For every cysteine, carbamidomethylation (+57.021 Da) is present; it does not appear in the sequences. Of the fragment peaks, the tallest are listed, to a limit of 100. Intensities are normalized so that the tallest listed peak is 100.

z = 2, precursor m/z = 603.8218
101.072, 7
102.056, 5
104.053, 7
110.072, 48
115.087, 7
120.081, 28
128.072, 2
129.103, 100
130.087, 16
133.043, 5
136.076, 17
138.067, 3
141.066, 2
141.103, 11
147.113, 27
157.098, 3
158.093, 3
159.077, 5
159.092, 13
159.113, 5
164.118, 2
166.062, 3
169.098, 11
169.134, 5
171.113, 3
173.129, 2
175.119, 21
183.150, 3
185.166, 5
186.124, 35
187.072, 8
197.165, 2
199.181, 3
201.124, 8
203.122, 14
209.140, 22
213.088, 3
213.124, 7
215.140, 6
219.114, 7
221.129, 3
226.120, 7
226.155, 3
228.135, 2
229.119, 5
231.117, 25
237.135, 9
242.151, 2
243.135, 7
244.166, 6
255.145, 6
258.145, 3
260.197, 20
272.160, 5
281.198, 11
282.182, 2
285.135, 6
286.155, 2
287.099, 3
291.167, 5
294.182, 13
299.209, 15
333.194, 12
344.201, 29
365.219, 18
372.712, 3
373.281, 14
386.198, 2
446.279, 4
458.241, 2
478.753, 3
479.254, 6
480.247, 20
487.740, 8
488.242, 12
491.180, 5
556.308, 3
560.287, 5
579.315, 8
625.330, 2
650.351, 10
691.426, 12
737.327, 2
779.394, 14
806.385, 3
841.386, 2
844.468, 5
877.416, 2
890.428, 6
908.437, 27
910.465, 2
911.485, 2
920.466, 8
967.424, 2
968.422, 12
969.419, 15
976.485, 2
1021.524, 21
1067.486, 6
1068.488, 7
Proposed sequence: GKIEEAVN(+0.98)AFK, near certain, 99%
Modifications: deamidation on N8
Elemental formula: C54H87N13O18
Calculated monoisotopic mass: 1205.6292 Da
Species: Homo sapiens
Residues whose order the peaks leave open: G1-K2
Assigned peaks: y1-H2O 129.103; b2 186.124; immonium F 120.081; y8 908.437; y1 147.113; y9 1021.524; y4 480.247; y3 365.219; y1-NH3 130.087; b3 299.209; y7 779.394; y2 294.182; b2-NH3 169.098; b3-H2O 281.198; y6 650.351; y5 579.315; y8-H2O 890.428; immonium E 102.056; b3-NH3 282.182

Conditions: Biological source: Homo sapiens. Sample conditions: material: bladder tissue; method: LC-MS/MS, Q Exactive HF. Proteolytic enzyme: trypsin. Which fragmentation method? HCD.